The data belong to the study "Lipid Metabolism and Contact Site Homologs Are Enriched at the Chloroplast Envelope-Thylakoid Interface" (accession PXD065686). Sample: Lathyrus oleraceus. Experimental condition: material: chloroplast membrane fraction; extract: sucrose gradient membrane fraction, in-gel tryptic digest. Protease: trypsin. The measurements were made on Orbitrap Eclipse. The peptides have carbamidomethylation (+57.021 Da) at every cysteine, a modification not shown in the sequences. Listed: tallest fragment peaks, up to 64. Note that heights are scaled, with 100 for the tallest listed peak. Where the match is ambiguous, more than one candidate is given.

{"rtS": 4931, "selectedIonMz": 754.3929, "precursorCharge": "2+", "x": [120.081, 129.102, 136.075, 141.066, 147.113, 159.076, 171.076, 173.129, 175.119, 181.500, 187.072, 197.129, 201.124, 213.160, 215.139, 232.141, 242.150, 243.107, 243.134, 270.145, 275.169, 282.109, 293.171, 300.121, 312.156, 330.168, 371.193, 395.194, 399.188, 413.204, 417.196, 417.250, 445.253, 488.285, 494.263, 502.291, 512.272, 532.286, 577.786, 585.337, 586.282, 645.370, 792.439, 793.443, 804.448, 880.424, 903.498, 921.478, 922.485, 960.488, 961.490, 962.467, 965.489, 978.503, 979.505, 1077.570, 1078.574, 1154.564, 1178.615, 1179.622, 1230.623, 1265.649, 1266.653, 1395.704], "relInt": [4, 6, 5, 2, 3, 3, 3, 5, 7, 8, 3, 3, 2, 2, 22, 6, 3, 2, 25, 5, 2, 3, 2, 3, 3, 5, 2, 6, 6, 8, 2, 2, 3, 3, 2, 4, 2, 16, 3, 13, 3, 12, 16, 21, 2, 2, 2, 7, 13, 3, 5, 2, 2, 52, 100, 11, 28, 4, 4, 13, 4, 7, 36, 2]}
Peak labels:
  175.119 y(1)
  232.141 y(2)
  445.253 y(4)
  532.286 y(5)
  645.370 y(6)
  792.439 y(7)
  921.478 y(8)
  978.503 y(9)
  1077.570 y(10)
  1178.615 y(11)
  1265.649 y(12)
  243.134 b(2)
  330.168 b(3)
  960.488 y(9)-H2O
  312.156 b(3)-H2O
  413.204 b(4)-H2O
  512.272 b(5)-H2O
  215.139 a(2)
  417.196 ESTV internal
  120.081 F immonium
Candidates, best first:
#1 IESTVGEFLSNVGR (confidence 99%)
Modifications: none
Elemental formula: C65H106N18O23
Theoretical neutral mass: 1506.7678 Da
Mass error: +2.3 ppm
Bonds covered: 11 of 13
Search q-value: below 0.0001
From protein: Uncharacterized protein (KIW84_076661, A0A9D4VX45)
Protein positions: 99-112
Observed mass: 1506.771 Da
Residues the ladder does not order: I1-E2, N11-V12